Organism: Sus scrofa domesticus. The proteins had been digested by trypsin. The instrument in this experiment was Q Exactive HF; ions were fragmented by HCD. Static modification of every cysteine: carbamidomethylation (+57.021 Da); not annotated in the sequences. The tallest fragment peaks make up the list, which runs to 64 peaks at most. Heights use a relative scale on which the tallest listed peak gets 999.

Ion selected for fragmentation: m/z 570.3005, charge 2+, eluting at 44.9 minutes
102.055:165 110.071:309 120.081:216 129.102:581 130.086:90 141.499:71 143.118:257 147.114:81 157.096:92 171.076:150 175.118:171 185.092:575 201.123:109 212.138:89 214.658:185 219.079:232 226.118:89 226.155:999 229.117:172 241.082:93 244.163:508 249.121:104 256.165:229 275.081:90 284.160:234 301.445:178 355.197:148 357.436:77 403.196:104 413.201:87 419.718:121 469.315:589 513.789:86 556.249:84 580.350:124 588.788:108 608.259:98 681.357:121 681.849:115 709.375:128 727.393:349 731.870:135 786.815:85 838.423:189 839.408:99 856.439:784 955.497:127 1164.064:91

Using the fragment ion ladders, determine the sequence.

Charge 2+ and m/z 570.3005 put the neutral mass of the precursor at 1138.586 Da.

y series read C-terminus first; origin at water plus a proton (19.018):
y1 147.114: +128.096 = K
y2 244.163: +97.049 = P
y4 469.315: +225.152 = a gap that could be K + P
y6 727.393: +258.078 = a gap consistent with E + E
y7 856.439: +129.046 = E
y8 955.497: +99.058 = V
From: last y ion; to: whole peptide (MH+); difference: 184.10 = a gap that could be P + S

Reading the b ions from the N-terminus, with a proton (1.007) as the start:
b2 185.092: +184.085 = a gap that could be P + S
b3 284.160: +99.068 = V
b4 413.201: +129.041 = E

So far the sequence reads [184.085]VE[258.078][225.152]PK, with masses in place of the unread parts.

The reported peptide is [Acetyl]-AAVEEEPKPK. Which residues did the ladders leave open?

[Acetyl]-AA weighs 184.085, for the gap of 184.085.
EE weighs 258.085, for the gap of 258.078.
PK weighs 225.148, for the gap of 225.152.
Calculated mass 1138.587 Da; observed 1138.586 Da.

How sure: very strong
Annotation: 147.114 y1; 244.163 y2; 469.315 y4; 727.393 y6; 856.439 y7; 955.497 y8; 185.092 b2; 284.160 b3; 413.201 b4; 129.102 y1-H2O; 130.086 y1-NH3; 226.155 y2-H2O; 580.350 y5-H2O; 709.375 y6-H2O; 355.197 y6-H2O 2+; 838.423 y7-H2O; 839.408 y7-NH3; 419.718 y7-H2O 2+; 157.096 a2; 256.165 a3; 201.123 VE-CO internal; 229.117 VE internal; 102.055 immonium E